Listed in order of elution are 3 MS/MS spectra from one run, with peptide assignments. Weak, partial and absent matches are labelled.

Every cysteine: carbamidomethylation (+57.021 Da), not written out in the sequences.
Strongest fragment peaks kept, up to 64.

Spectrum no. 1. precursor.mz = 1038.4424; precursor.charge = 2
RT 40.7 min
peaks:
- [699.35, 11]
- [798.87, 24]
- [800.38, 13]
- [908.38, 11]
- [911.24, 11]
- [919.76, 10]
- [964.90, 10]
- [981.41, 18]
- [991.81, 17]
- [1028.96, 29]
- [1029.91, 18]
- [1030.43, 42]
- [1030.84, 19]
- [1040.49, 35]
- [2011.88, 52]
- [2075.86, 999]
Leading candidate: DFCGPPPHLM[Oxidation]NGDTMGGTR
Probability correct: 50%
Alternatives: DFCGPPPHLMNGDTM[Oxidation]GGTR (confidence 10%); none of these (confidence 40%)
Measured neutral mass: 2074.870 Da
Fragment annotation for the leading candidate:
y15(2+) 798.87
b8 908.38
precursor-17(2+) 1029.91
precursor 2075.86

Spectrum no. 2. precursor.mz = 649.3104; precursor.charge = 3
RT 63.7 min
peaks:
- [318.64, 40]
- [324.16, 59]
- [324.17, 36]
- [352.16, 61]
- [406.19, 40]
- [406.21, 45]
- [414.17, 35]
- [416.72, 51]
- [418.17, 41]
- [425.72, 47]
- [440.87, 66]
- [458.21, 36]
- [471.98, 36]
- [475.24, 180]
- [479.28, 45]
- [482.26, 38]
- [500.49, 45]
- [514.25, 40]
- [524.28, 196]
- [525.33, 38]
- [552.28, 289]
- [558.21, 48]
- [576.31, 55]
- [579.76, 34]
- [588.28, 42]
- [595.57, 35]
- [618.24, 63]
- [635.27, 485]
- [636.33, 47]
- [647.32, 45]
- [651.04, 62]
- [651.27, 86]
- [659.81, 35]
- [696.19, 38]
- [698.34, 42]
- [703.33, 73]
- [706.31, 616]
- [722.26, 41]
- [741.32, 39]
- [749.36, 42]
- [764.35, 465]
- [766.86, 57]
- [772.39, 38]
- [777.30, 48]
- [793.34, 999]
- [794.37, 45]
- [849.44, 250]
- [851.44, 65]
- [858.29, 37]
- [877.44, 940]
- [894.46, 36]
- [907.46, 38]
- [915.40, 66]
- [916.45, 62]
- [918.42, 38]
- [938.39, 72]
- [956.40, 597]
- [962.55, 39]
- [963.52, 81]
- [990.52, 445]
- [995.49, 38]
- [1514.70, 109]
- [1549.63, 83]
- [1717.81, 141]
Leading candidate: IDSVHPDLIYSACWNR
Probability correct: 99%
PTMs: only the fixed ones | Theoretical neutral mass: 1944.9152 Da | Intensity explained: 71% | Measured neutral mass: 1944.909 Da
Fragment annotation:
y3-17 458.21
y3 475.24
a5 524.28
b5 552.28
y4-17 618.24
y4 635.27
b12-18(2+) 647.32
y5 706.31
b7 764.35
y6 793.34
a8 849.44
b8 877.44
y7-18 938.39
y7 956.40
b9 990.52
y14 1717.81

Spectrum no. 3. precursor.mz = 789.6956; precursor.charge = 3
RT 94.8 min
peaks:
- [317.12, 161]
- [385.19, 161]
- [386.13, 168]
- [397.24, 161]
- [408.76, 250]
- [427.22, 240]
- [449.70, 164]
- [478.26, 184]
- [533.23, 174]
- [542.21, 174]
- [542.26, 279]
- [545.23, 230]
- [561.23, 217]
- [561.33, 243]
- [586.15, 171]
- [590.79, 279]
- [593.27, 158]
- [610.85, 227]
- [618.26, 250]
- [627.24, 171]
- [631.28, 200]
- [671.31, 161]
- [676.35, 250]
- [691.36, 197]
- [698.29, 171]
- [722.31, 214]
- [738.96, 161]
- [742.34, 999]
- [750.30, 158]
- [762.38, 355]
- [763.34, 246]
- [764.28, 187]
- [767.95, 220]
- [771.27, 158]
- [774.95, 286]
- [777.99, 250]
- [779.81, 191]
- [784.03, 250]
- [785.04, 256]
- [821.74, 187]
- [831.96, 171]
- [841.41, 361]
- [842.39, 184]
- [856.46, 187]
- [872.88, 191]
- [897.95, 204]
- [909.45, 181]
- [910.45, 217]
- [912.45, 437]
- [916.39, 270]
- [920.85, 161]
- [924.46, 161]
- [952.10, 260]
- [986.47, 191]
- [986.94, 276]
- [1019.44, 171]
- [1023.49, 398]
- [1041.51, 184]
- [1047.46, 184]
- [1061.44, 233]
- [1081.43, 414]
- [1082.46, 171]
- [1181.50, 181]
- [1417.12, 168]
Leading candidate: GGDSSTQSTIM[Oxidation]VFQAVAEYMTK
Probability correct: 90%
PTMs: oxidation on M11 | Theoretical neutral mass: 2366.0770 Da | Intensity explained: 17% | Measured neutral mass: 2366.065 Da
Fragment annotation:
b5-18 386.13
y4 542.26
y6 742.34
y7 841.41
y8 912.45
b10-18 916.39

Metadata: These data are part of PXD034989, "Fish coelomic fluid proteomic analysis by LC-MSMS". The digesting enzyme was trypsin. The instrument used was timsTOF Pro.